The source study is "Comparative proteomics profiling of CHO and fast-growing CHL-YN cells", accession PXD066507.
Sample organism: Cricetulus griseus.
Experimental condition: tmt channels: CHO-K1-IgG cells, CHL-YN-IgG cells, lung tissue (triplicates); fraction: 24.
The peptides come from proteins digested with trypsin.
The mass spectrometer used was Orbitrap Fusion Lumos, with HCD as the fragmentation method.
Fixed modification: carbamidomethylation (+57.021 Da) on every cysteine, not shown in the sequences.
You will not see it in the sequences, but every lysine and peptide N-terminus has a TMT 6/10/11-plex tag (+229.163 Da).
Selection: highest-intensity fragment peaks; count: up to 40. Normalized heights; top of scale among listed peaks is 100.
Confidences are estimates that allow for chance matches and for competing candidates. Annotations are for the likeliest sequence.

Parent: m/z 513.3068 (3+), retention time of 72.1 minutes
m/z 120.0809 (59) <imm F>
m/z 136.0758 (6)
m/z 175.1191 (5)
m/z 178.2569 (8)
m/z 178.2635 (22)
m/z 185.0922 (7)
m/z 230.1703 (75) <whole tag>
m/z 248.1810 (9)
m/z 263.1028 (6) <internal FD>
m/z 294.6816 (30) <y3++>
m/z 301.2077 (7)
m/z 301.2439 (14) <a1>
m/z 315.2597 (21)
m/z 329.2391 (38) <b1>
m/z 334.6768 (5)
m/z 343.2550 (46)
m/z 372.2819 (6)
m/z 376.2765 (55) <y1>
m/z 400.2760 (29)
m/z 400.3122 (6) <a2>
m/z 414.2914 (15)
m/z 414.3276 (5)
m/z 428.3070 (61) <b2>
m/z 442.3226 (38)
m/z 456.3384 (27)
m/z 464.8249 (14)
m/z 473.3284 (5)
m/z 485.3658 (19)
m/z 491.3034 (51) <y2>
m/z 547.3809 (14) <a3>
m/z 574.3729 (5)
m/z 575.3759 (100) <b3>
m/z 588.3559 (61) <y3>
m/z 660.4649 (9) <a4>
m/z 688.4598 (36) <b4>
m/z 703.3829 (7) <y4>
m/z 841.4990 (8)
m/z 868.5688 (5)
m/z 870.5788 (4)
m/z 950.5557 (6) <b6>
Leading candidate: VVFIFDPDK 0.99
Modifications: only the fixed ones; Molecular formula: C69[13C]8H118N12[15N]2O18; Calculated mass: 1536.8958 Da; Precursor mass error: +1.8 ppm; Intensity explained: 67%; Bonds covered: 8 of 8; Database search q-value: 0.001; Precursor neutral mass: 1536.899 Da